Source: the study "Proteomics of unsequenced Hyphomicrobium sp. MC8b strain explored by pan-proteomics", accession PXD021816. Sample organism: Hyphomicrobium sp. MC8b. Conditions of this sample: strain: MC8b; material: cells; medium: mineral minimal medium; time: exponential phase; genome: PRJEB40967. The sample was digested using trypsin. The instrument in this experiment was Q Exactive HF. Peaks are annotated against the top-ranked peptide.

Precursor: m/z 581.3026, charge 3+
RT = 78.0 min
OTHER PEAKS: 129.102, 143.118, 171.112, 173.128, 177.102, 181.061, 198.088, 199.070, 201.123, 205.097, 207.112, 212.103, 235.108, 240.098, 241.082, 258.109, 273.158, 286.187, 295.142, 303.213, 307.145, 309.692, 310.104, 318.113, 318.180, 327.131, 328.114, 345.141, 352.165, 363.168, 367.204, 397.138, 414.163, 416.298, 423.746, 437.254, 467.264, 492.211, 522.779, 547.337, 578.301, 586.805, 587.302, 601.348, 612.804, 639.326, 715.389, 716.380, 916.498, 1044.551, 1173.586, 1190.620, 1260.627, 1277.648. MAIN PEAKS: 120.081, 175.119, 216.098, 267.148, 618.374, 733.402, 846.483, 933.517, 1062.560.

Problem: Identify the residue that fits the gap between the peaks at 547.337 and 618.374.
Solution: Here the gap is 71.037, a match for alanine (A) with its residue mass of 71.037.

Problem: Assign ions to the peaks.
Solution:
  120.081 F immonium
  143.118 a2
  171.112 b2
  173.128 internal SL-CO
  175.119 y1
  177.102 internal GF-CO
  198.088 internal SQ-H2O
  201.123 internal SL
  205.097 internal GF
  207.112 internal FS-CO
  216.098 internal SQ
  235.108 internal FS
  240.098 internal QE-H2O
  258.109 internal QE
  267.148 internal FF-CO
  286.187 y2-NH3
  295.142 internal FF
  303.213 y2
  309.692 y5++
  318.113 internal DAM
  318.180 b3
  327.131 internal SQE-H2O
  345.141 internal SQE
  352.165 internal GFF
  363.168 internal FSQ
  367.204 y6++
  416.298 y3
  423.746 y7++
  467.264 y8++
  492.211 internal FSQE
  522.779 y9-H2O++
  547.337 y4
  586.805 y10-H2O++
  587.302 y10-NH3++
  601.348 y5-NH3
  618.374 y5
  639.326 y11++
  715.389 y6-H2O
  716.380 y6-NH3
  733.402 y6
  846.483 y7
  916.498 y8-NH3
  933.517 y8
  1044.551 y9-H2O
  1062.560 y9
  1173.586 y10-NH3
  1190.620 y10
  1260.627 y11-NH3
  1277.648 y11

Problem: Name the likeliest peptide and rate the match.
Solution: LGFFSQESLDAMIKR (secure)

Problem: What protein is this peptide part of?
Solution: Malate dehydrogenase (mdh, A0A1I7NSB6, Hyphomicrobium facile), residues 202 to 216.

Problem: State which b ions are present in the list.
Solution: b2 and b3.